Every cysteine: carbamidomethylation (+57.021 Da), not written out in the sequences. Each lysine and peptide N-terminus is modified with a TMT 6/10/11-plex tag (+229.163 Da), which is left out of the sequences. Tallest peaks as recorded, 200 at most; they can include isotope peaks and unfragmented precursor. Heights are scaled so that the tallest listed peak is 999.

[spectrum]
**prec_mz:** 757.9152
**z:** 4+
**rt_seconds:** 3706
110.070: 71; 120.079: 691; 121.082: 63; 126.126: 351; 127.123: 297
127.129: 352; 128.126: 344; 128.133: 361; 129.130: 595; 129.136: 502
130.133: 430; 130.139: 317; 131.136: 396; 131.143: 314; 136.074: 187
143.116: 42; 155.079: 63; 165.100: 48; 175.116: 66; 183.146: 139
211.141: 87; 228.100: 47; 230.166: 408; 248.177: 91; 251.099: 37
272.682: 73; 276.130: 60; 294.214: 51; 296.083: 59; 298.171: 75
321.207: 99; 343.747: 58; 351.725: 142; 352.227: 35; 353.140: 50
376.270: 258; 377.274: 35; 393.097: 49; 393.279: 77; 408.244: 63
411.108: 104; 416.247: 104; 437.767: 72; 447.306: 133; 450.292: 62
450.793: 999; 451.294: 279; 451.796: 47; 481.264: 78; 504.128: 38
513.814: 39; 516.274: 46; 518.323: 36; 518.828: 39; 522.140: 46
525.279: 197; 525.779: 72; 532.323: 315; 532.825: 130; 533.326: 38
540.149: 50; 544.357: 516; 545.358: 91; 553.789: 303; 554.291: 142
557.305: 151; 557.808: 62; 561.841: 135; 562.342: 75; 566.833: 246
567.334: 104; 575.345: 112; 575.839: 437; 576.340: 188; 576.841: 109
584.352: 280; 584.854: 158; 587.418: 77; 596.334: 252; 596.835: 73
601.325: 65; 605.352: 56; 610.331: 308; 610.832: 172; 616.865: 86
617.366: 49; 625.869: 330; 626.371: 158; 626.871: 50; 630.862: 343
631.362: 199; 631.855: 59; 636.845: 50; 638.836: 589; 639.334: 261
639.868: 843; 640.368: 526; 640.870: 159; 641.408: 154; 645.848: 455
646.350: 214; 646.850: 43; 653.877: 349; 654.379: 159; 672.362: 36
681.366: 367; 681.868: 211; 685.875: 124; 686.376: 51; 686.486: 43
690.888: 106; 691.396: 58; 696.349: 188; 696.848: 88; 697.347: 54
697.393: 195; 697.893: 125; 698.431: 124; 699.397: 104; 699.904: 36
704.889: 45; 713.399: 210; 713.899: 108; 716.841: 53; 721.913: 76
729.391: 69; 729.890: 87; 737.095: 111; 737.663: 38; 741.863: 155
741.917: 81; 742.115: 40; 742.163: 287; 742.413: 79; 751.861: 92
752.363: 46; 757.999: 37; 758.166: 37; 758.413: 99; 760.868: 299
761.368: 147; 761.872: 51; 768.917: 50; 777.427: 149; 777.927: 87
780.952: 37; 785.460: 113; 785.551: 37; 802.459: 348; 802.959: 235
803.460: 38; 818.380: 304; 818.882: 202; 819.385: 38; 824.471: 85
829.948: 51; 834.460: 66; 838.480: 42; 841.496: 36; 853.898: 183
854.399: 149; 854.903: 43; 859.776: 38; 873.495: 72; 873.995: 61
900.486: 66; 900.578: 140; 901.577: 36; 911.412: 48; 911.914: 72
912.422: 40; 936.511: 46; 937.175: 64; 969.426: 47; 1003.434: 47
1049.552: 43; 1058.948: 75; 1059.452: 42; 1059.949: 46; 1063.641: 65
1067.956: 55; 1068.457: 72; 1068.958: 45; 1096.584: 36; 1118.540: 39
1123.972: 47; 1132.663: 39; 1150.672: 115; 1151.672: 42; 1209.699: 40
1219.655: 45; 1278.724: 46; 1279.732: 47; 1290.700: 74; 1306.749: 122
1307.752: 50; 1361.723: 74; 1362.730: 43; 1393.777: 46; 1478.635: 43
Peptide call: KDEW[Dioxidation]GLAAPISPGPLTPM[Oxidation]REK
Chance of being right: 0.80
Other candidates: KDEW[Dioxidation]GLAAPISP[Oxidation]GPLTPMREK (confidence 0.10)
Taxon: Mus musculus; Precursor neutral mass: 3027.632 Da
Assigned peaks for the first candidate: reporter ion at 126.126, reporter ion at 127.123, reporter ion at 127.129, reporter ion at 128.126, reporter ion at 128.133, reporter ion at 129.130, reporter ion at 129.136, reporter ion at 130.133, reporter ion at 130.139, reporter ion at 131.136, reporter ion at 131.143, cleaved tag at 230.166, b1²⁺ at 294.214, b2²⁺ at 351.725, b2²⁺ iso1 at 352.227, y1 at 376.270, y1 iso1 at 377.274, b3²⁺ at 416.247, b4-H2O²⁺ at 516.274, b4²⁺ at 525.279, b4²⁺ iso1 at 525.779, b5²⁺ at 553.789, b5²⁺ iso1 at 554.291, b1 at 587.418, b6-H2O²⁺ at 601.325, b6²⁺ at 610.331, b6²⁺ iso1 at 610.832, b7-H2O²⁺ at 636.845, b7²⁺ at 645.848, b7²⁺ iso1 at 646.350, b7²⁺ iso2 at 646.850, y10-CH4SO²⁺ at 653.877, y10-CH4SO²⁺ iso1 at 654.379, b8-H2O²⁺ at 672.362, b8²⁺ at 681.366, b8²⁺ iso1 at 681.868, y10²⁺ at 685.875, y10²⁺ iso1 at 686.376, y11-CH4SO²⁺ at 697.393, y11-CH4SO²⁺ iso1 at 697.893, y11²⁺ at 729.391, b9²⁺ at 729.890, precursor-CH4SO⁴⁺ at 741.917, b10-H2O²⁺ at 777.427, b10-H2O²⁺ iso1 at 777.927, y13-CH4SO²⁺ at 802.459, y13-CH4SO²⁺ iso1 at 802.959, y13-CH4SO²⁺ iso2 at 803.460, b11²⁺ at 829.948, y13²⁺ at 834.460, y5-CH4SO at 841.496, b4 at 1049.552, y9-CH4SO at 1209.699, b6 at 1219.655, b7 at 1290.700, y10-CH4SO at 1306.749, y10-CH4SO iso1 at 1307.752, b8 at 1361.723, b8 iso1 at 1362.730, y11-CH4SO at 1393.777

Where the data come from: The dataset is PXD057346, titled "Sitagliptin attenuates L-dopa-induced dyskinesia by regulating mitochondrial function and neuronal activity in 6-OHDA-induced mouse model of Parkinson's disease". The sample analysed here came from Mus musculus. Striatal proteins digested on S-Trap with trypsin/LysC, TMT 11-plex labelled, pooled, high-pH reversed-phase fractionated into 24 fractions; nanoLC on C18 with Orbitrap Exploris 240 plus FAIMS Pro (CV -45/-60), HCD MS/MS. Recorded for this sample: run type: fraction series; material: striatum; mixed conditions: vehicle + L-dopa and sitagliptin + L-dopa; fraction: fraction 09. The digesting enzyme was trypsin. Run on Orbitrap Exploris 240, fragmented with HCD.